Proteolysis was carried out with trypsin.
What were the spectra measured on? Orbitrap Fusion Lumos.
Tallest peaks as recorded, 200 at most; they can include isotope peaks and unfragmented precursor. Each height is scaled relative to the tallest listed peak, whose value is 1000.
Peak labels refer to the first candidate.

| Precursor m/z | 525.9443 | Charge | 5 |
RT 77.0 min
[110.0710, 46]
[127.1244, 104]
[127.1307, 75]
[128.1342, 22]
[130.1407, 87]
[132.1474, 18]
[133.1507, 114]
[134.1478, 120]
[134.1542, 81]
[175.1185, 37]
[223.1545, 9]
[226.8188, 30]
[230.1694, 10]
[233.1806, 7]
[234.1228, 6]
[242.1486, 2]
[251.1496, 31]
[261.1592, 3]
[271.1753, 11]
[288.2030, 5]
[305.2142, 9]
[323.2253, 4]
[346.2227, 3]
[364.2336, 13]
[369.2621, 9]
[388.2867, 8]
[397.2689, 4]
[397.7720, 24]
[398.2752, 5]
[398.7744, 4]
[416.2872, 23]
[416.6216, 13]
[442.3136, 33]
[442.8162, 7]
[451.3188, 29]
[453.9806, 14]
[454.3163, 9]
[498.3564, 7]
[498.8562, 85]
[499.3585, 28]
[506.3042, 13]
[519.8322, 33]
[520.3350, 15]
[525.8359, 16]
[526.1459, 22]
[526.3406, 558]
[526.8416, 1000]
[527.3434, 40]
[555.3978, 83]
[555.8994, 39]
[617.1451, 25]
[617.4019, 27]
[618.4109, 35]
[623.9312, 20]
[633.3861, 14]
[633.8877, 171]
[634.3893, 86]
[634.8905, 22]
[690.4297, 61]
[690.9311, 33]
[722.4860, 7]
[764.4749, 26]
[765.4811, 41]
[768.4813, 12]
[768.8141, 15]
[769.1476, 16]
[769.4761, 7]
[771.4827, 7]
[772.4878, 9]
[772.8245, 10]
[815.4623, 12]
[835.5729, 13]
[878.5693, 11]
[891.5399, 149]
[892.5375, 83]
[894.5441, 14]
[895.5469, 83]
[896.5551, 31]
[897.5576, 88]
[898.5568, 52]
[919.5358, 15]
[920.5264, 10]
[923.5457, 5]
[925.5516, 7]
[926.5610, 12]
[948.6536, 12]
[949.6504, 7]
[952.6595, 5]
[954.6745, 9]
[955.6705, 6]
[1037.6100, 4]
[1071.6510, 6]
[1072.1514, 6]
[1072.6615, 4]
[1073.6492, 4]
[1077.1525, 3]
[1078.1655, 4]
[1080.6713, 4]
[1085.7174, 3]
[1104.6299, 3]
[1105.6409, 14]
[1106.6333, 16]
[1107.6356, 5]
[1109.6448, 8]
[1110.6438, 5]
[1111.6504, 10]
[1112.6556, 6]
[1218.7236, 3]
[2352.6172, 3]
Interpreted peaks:
y1 +K[TMTpro] 451.3188
y2++ +K[TMTpro] 442.3136
y3++ +L 498.8562
y4++ +L 555.3978
y5++ +H 623.9312
y5+++ 416.2872
y6+++ +L 453.9806
b1++ +[TMTpro]-K[TMTpro] 369.2621
b2++ +G 397.7720
b4++ +PF 519.8322
b6++ +ID 633.8877
b7++ +L 690.4297
b8+++ +H 506.3042
internal LH-CO 223.1545
internal LH 251.1496
internal FI 261.1592
internal LHL 364.2336
imm H 110.0710
tag ion 305.2142
reporter ion 127.1244
reporter ion 127.1307
reporter ion 128.1342
reporter ion 130.1407
reporter ion 132.1474
reporter ion 133.1507
reporter ion 134.1478
reporter ion 134.1542
b2++ isotope 398.2752
b2++ 2nd isotope 398.7744
y5+++ isotope 416.6216
y2++ isotope 442.8162
y6+++ isotope 454.3163
y3++ isotope 499.3585
b4++ isotope 520.3350
y4++ isotope 555.8994
b6++ isotope 634.3893
b6++ 2nd isotope 634.8905
b7++ isotope 690.9311
Leading candidate: [TMTpro]-K[TMTpro]GPFIDLHLLK[TMTpro]K[TMTpro], probability 99%
Elemental formula: C100[13C]28H213N21[15N]8O27 | Theoretical neutral mass: 2624.6888 Da | Precursor error: -1.4 ppm | Explained intensity: 37% | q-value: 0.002 | Neutral mass: 2624.685 Da